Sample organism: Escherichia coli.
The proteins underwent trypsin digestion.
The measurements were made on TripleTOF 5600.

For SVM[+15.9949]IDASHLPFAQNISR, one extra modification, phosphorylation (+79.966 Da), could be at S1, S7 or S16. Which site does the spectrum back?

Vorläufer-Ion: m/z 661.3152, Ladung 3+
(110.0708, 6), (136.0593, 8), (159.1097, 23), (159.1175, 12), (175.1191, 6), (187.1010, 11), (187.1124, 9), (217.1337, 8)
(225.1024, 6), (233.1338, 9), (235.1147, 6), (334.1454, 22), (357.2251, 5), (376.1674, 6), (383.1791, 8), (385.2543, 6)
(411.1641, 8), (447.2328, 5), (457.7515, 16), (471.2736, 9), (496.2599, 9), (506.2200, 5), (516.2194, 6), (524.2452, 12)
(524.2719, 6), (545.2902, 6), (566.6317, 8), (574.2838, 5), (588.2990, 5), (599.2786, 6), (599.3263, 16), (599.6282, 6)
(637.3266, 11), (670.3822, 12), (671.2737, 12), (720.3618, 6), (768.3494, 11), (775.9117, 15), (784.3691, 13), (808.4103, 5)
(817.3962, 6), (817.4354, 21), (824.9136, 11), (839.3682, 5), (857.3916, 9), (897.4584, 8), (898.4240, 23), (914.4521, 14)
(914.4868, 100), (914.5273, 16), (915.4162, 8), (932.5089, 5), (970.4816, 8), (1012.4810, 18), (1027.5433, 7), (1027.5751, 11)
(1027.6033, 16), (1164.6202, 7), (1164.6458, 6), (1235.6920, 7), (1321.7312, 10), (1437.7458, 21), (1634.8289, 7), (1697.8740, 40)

So it is S16: SVM[+15.9949]IDASHLPFAQNIS[+79.9663]R. Agreement with b8 at 857.3916, y7 at 915.4162 and y8 at 1012.4810 is found for S16 but not for S7. The modification must be on S16, not on S1, to fit b3 at 334.1454, y15++ at 898.4240 and y8 at 1012.4810.

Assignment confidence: 0.99
Fragment matches: 110.07 imm(H); 159.12 a2; 175.12 y1; 187.11 b2; 225.10 SH internal; 334.15 b3; 357.23 y3-H3PO4; 376.17 y6-NH3++; 411.16 DASH internal; 447.23 b4; 457.75 y8-H3PO4++; 471.27 y4-H3PO4; 599.33 y5-H3PO4; 670.38 y6-H3PO4; 768.35 y6; 775.91 y14-H3PO4++; 817.44 y7-H3PO4; 824.91 y14++; 839.37 b8-H2O; 857.39 b8; 898.42 y15++; 914.49 y8-H3PO4; 915.42 y7; 970.48 b9; 1012.48 y8; 1027.58 y9-H3PO4; 1164.62 y10-H3PO4; 1437.75 y13-H3PO4; 1697.87 y15-H3PO4